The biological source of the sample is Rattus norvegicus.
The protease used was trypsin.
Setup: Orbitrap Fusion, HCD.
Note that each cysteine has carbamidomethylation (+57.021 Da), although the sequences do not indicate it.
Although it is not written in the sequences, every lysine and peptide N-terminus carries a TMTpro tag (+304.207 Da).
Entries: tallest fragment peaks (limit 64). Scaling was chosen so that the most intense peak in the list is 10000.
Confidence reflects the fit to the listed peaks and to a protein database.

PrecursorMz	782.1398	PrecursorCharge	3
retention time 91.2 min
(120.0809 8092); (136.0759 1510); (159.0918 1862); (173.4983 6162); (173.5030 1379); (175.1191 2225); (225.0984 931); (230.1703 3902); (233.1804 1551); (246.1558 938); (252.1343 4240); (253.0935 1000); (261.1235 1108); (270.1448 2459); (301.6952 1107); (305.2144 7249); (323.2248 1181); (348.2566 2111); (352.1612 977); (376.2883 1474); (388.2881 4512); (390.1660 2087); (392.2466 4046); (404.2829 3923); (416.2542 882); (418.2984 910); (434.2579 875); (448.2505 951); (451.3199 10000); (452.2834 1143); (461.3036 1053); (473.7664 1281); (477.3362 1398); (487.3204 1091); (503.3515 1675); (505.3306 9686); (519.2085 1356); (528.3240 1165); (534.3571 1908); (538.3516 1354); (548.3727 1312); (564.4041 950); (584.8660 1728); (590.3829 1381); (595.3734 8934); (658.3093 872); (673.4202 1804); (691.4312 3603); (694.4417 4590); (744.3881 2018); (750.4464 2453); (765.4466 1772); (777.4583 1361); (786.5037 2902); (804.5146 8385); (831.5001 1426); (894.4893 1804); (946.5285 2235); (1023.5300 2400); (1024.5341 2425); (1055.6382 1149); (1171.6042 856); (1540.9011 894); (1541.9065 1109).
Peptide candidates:
  VVSTIPATLLVDHVGSK: very high
Elemental formula: C94[13C]14H184N22[15N]4O30; Error: -2.0 ppm; Matched intensity: 46%; Protein's organism: Rattus norvegicus
Annotation:
mz,ion
252.1343,PAT-H2O internal
270.1448,PAT internal
305.2144,whole tag
352.1612,VDH internal
376.2883,a1
404.2829,b1
416.2542,y5^2
451.3199,y1
473.7664,y6^2
503.3515,b2
538.3516,y2
590.3829,b3
595.3734,y3
673.4202,b4-H2O
691.4312,b4
694.4417,y4
786.5037,b5-H2O
804.5146,b5
831.5001,y5
946.5285,y6
1055.6382,b8-H2O
1540.9011,y12
1541.9065,y12 isotope